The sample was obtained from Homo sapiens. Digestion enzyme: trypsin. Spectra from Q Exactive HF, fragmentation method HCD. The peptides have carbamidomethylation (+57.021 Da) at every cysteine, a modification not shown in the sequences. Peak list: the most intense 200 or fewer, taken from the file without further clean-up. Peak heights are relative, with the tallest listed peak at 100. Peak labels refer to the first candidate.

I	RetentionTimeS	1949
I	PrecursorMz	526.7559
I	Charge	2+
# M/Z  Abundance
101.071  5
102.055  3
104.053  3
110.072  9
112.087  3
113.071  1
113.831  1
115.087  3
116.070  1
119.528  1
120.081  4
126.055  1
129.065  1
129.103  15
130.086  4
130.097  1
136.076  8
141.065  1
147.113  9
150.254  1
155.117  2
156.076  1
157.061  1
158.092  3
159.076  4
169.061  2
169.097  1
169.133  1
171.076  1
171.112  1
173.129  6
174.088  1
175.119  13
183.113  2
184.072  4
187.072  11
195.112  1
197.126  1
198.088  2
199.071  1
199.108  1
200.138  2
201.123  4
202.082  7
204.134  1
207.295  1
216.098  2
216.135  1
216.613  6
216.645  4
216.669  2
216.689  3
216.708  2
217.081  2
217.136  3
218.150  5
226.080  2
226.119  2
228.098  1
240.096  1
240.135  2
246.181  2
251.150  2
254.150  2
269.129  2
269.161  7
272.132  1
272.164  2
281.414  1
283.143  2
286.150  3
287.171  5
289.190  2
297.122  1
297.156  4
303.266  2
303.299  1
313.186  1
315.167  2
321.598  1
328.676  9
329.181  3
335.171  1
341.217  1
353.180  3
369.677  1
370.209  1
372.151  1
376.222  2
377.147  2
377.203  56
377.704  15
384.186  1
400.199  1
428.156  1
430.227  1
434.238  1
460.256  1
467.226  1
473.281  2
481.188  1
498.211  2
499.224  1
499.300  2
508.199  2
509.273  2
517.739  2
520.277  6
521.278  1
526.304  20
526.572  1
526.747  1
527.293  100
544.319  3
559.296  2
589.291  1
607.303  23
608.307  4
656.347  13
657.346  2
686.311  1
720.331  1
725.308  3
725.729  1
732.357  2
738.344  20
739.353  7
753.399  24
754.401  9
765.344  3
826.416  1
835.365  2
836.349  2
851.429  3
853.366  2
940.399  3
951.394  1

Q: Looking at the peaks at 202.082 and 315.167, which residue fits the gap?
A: Difference 113.085, in line with leucine or isoleucine (L/I) (residue mass 113.084).

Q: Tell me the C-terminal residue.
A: Lysine (K).

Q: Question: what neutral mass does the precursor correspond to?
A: The m/z less the proton mass (1.00728), all multiplied by 2, is 1051.497 Da.

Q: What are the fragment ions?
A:
| m/z | ion |
|---|---|
| 104.05 | imm. M |
| 129.10 | y(1)-H2O |
| 130.09 | y(1)-NH3 |
| 147.11 | y(1) |
| 174.09 | a(3) |
| 184.07 | b(3)-H2O |
| 200.14 | y(2)-H2O |
| 201.12 | y(2)-NH3 |
| 202.08 | b(3) |
| 218.15 | y(2) |
| 272.16 | y(3)-NH3 |
| 287.17 | a(4) |
| 289.19 | y(3) |
| 297.16 | b(4)-H2O |
| 315.17 | b(4) |
| 369.68 | y(8)^2 |
| 376.22 | y(4) |
| 520.28 | y(6) |
| 521.28 | y(6) M+1 |
| 589.29 | y(7)-H2O |
| 607.30 | y(7) |
| 608.31 | y(7) M+1 |
| 720.33 | y(8)-H2O |
| 738.34 | y(8) |
| 739.35 | y(8) M+1 |
| 835.37 | b(10) |
| 851.43 | y(9) |

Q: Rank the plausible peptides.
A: GGSLMSGSSAAK
Confidence: secure, 99%

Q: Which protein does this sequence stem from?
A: Brefeldin A-inhibited guanine nucleotide-exchange protein 3 (ARFGEF3, Q5TH69), residues 1101 to 1112.